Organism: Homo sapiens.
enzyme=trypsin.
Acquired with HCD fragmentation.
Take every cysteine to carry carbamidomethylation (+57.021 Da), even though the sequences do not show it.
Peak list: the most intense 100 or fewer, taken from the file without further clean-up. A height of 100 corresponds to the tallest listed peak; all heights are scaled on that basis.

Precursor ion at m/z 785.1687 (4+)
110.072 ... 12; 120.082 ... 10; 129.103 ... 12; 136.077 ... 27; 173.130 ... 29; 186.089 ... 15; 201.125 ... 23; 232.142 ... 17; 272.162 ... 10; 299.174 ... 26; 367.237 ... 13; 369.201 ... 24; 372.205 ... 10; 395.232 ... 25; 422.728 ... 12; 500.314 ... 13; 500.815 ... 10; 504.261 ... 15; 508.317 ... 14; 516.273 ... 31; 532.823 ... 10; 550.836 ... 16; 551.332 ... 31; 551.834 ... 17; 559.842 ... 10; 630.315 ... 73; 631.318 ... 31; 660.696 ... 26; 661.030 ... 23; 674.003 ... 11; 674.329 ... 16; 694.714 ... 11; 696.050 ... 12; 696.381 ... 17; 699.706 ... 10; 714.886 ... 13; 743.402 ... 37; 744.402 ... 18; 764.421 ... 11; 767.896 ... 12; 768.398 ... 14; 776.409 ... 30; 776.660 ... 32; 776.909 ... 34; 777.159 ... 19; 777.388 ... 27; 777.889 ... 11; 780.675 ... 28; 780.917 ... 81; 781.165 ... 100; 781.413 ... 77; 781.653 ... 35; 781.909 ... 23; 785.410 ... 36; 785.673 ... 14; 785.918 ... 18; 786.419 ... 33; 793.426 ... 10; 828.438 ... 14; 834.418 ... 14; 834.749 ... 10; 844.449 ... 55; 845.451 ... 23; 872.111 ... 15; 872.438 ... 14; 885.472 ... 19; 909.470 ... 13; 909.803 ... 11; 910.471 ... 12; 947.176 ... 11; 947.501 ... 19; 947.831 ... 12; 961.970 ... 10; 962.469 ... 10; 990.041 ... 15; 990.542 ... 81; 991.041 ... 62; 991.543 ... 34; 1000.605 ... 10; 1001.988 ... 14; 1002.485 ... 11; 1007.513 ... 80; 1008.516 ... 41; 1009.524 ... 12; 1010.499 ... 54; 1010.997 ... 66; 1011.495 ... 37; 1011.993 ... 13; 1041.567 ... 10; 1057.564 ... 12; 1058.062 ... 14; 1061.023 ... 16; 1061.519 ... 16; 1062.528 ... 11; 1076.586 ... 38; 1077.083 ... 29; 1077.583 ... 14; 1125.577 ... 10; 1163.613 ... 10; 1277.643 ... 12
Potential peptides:
#1 QGLLLLHNKTPSWDKENGVYTLNFHGR - almost certain, 99%
PTMs: none
Chemical formula: C142H217N41O40
Explained intensity: 58%
Bond coverage: 16 of 26
From protein: Tubby-related protein 2 (TULP2, O00295)
Order not shown by the fragments: Q1-G2, L5-K9, S12-D14, K15-E16, G18-V19, G26-R27
Matched peaks:
110.072  immonium H
120.082  immonium F
136.077  immonium Y
186.089  b2
232.142  y2
299.174  b3
369.201  y3
372.205  y6++
395.232  b4-NH3
422.728  y7++
500.314  b9-H2O++
500.815  b9-H2O++ M+1
504.261  y8++
508.317  b5-NH3
516.273  y4
550.836  b10-H2O++
551.332  b10-NH3++
551.834  b10-NH3++ M+1
559.842  b10++
630.315  y5
631.318  y5 M+1
674.003  y17+++
743.402  y6
744.402  y6 M+1
767.896  y13++
768.398  y13++ M+1
780.675  precursor-H2O++++
780.917  precursor-NH3++++
781.165  precursor-NH3++++ M+1
781.413  precursor-NH3++++ M+2
793.426  b14-H2O++
844.449  y7
845.451  y7 M+1
909.470  y23+++
909.803  y23+++ M+1
947.176  y24+++
961.970  y16++
962.469  y16++ M+1
1000.605  b9-NH3
1001.988  y17-NH3++
1002.485  y17-NH3++ M+1
1007.513  y8
1008.516  y8 M+1
1009.524  y8 M+2
1010.499  y17++
1010.997  y17++ M+1
1011.495  y17++ M+2
1011.993  y17++ M+3
1057.564  b19-NH3++
1058.062  b19-NH3++ M+1
1061.023  y18++
1061.519  y18++ M+1
1163.613  y10
1277.643  y11